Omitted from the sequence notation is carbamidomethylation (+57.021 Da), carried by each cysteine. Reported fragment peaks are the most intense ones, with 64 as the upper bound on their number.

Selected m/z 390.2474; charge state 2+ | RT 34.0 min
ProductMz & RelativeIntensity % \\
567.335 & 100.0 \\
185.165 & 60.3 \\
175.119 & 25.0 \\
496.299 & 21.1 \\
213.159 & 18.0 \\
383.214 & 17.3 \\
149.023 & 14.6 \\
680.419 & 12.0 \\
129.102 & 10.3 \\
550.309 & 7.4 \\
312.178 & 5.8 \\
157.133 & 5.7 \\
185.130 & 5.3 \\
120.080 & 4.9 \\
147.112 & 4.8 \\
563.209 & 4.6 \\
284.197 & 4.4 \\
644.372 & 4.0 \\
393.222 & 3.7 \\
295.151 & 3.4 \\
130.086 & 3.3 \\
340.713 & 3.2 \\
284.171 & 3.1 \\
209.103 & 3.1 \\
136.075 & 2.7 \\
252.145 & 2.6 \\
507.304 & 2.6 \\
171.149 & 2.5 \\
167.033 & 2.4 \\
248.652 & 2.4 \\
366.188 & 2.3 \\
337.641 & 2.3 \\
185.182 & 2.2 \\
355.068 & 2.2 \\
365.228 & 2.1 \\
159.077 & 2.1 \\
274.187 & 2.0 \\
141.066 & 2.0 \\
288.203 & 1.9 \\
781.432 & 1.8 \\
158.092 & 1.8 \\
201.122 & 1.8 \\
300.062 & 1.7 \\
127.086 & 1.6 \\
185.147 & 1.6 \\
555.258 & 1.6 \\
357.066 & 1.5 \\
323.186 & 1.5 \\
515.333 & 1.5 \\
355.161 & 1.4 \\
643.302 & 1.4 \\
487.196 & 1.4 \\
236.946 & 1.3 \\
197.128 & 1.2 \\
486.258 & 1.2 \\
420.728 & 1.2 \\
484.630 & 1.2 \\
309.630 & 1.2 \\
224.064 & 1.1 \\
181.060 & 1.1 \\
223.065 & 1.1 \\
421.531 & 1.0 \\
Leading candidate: VIALAHR
Confidence in the match: confident
Mods: none
Elemental formula: C35H62N12O8
Explained intensity: 74%
Cleavages seen: 6 of 6
Observed mass: 778.480 Da
Order not fixed by the main ion series: none
Peak annotations: 157.133 (int IA-CO), 158.092 (y1-NH3), 175.119 (y1), 185.130 (int IA), 185.165 (a2), 209.103 (int AH), 213.159 (b2), 248.652 (y4^2), 284.171 (y5^2), 284.197 (b3), 295.151 (y2-NH3), 312.178 (y2), 340.713 (y6^2), 366.188 (y3-NH3), 383.214 (y3), 393.222 (int ALAH), 496.299 (y4), 550.309 (y5-NH3), 567.335 (y5), 680.419 (y6)

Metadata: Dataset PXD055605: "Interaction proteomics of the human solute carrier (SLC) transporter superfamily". The specimen is from Homo sapiens. Sample conditions: strain: HEK 293 Jump In T-REx; material: cells; genotype: overexpression of strep-HA-tagged SLC15A3; treatment: doxycycline induction; dose: 1 µg/mL doxycycline; time: 24 h induction; medium: high-glucose DMEM with 10% FBS; extract: StrepTactin affinity purification. Proteins were digested with trypsin. Spectra were acquired by HCD fragmentation; the instrument was Q Exactive.